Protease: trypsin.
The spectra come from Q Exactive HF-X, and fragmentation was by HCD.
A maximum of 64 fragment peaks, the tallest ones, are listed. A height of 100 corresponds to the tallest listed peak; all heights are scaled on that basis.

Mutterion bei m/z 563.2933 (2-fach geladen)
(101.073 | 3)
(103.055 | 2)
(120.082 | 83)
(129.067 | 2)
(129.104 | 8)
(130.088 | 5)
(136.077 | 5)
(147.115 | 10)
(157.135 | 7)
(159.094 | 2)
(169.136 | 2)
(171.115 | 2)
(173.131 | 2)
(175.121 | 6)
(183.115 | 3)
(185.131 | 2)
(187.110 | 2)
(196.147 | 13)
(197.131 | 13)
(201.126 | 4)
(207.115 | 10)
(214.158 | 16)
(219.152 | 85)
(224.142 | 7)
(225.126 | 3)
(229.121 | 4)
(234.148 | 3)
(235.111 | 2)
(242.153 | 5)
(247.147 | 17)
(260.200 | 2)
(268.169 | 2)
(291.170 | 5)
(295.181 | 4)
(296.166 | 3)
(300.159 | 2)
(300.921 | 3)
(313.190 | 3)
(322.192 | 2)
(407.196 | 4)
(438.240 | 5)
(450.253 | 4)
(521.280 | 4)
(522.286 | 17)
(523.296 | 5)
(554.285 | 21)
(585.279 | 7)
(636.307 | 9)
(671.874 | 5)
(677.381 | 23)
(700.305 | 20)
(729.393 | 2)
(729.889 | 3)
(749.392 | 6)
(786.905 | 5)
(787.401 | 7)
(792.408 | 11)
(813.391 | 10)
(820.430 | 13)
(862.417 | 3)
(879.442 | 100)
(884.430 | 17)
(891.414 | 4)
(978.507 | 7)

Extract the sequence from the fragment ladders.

The precursor, m/z 563.2933 with charge state 2+, has neutral mass 1124.572 Da.

y ladder (C-terminus first), start = water + proton (19.018):
y1 147.115: +128.097 = K
y2 234.148: +87.033 = S
y3 291.170: +57.022 = G
y4 438.240: +147.070 = F
y5 585.279: +147.039 = M(+15.99)
y6 700.305: +115.026 = D
y7 813.391: +113.086 = L/I
y8 884.430: +71.039 = A
The gap from the last y ion to the whole peptide (MH+) is 241.15, which corresponds to a gap, perhaps L/I + Q

b-ion ladder, read starting at the N-terminus, from a single proton (1.007):
b2 242.153: +241.146 = a gap, perhaps L/I + Q
b3 313.190: +71.037 = A

Partial sequence: <gap 241.146>ALDM[Oxidation]FGSK. Leu and Ile weigh the same, so both are written L.

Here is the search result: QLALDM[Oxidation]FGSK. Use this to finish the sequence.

QL weighs 241.143, for the gap of 241.146.
Whole peptide: calculated 1124.554 Da, measured 1124.572.

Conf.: 0.99
Fragment assignments: y1+ (147.115) | y2+ (234.148) | y3+ (291.170) | y4+ (438.240) | y5+ (585.279) | y6+ (700.305) | y7+ (813.391) | y7++ (407.196) | y8+ (884.430) | b2+ (242.153) | b3+ (313.190) | y1-H2O+ (129.104) | y1-NH3+ (130.088) | y5-CH4SO+ (521.280) | y6-CH4SO+ (636.307) | y7-CH4SO+ (749.392) | y8-CH4SO+ (820.430) | b2-H2O+ (224.142) | b2-NH3+ (225.126) | b3-H2O+ (295.181) | b3-NH3+ (296.166) | b5-H2O+ (523.296) | a1+ (101.073) | a2+ (214.158) | prec-H2O++ (554.285) | internal ALD (300.159) | immonium F (120.082)